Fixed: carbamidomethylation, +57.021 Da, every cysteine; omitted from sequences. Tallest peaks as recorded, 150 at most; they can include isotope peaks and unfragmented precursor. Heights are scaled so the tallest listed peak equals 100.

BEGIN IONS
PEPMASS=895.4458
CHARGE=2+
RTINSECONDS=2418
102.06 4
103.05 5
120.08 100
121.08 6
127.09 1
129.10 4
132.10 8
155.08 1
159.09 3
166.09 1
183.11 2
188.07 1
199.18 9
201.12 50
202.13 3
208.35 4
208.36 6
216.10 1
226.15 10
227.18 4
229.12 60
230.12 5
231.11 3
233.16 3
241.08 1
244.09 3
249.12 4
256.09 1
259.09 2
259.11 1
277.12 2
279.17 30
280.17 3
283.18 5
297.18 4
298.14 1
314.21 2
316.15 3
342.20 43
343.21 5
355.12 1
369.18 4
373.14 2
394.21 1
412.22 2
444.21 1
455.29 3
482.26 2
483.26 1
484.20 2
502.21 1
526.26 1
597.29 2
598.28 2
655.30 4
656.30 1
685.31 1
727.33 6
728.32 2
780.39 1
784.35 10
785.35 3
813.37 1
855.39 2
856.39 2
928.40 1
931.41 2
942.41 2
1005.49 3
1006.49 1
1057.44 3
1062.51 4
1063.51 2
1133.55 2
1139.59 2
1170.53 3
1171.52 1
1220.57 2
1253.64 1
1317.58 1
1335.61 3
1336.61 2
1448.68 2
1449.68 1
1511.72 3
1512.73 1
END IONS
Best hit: DLIIDSAGPKENEEFL, very high, 99%
Modifications: none
Calculated mass: 1788.8782 Da
Precursor error: -0.6 ppm
Cleavages seen: 11 of 15
From protein: Ig-like domain-containing protein (BOX15_Mlig020807g3, A0A267E9T9)
Species: Macrostomum lignano
Measured neutral mass: 1788.877 Da
Assignments:
- 102.06: imm(E)
- 120.08: imm(F)
- 121.08: imm(F) M+1
- 127.09: GP-CO internal
- 132.10: y1
- 155.08: GP internal
- 199.18: LI-CO internal
- 201.12: a2
- 202.13: a2 M+1
- 216.10: SAG internal
- 226.15: PK internal
- 227.18: LI internal
- 229.12: b2
- 230.12: b2 M+1
- 241.08: EE-H2O internal
- 244.09: EN internal
- 249.12: EF-CO internal
- 259.09: EE internal
- 259.11: EF-H2O internal
- 277.12: EF internal
- 279.17: y2
- 280.17: y2 M+1
- 283.18: GPK internal
- 298.14: IDS-H2O internal
- 314.21: a3
- 316.15: IDS internal
- 342.20: b3
- 343.21: b3 M+1
- 355.12: ENE-H2O internal
- 373.14: ENE internal
- 412.22: GPKE internal
- 455.29: b4
- 598.28: PKENE internal
- 727.33: PKENEE internal
- 728.32: PKENEE internal M+1
- 1005.49: y8
- 1006.49: y8 M+1
- 1062.51: y9
- 1063.51: y9 M+1
- 1133.55: y10
- 1139.59: b11
- 1220.57: y11
- 1253.64: b12
- 1335.61: y12
- 1336.61: y12 M+1
- 1448.68: y13
- 1449.68: y13 M+1
- 1511.72: b14
- 1512.73: b14 M+1

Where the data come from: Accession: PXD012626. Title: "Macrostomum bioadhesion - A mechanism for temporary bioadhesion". This one is from Macrostomum lignano. The sample: strain: DV1; material: adhesive footprints. The digestion used chymotrypsin. Acquisition: HCD on Q Exactive.